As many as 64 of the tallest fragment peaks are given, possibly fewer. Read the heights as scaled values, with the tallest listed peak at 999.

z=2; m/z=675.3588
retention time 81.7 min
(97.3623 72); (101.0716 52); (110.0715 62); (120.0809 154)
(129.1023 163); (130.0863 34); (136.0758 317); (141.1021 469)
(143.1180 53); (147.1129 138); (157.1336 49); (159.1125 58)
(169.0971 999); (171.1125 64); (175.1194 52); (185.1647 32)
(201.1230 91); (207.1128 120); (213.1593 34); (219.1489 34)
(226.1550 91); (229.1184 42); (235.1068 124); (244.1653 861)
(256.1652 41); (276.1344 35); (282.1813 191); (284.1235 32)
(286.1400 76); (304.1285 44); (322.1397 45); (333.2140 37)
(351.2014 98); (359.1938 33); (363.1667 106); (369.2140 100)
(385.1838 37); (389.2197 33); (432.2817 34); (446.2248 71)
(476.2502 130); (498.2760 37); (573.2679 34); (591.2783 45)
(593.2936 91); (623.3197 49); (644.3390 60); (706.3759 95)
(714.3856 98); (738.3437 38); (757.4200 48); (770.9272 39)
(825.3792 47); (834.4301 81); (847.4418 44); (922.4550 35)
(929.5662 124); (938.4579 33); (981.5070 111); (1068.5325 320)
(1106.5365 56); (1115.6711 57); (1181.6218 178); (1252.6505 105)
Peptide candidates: {"PAISFQLFSDPK": "99%"}
Intensity explained: 74%
Backbone bonds with an ion: 11 of 11
Source protein: AMP-dependent synthetase and ligase (Pden_2005, A1B3K3)
Organism: Paracoccus denitrificans
Precursor neutral mass: 1348.703 Da
Order taken from the database: none
Assigned peaks: {"101.07": "Imm-Q", "120.08": "Imm-F", "129.10": "y1-H2O", "130.09": "y1-NH3", "141.10": "a2", "147.11": "y1", "169.10": "b2", "201.12": "internal IS", "207.11": "internal SF-CO", "226.16": "y2-H2O", "235.11": "internal SF", "244.17": "y2", "276.13": "internal FQ", "282.18": "b3", "351.20": "b4-H2O", "359.19": "y3", "363.17": "internal SFQ", "369.21": "b4", "389.22": "internal FQL", "446.22": "y4", "476.25": "internal ISFQ", "498.28": "b5-H2O", "593.29": "y5", "644.34": "b6", "706.38": "y6", "757.42": "b7", "834.43": "y7", "981.51": "y8", "1068.53": "y9", "1106.54": "b10", "1181.62": "y10", "1252.65": "y11"}

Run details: The origin of the sample is Paracoccus denitrificans SD1. Enzyme: trypsin. Tandem mass spectra were obtained on Orbitrap Exploris 480 by means of HCD fragmentation.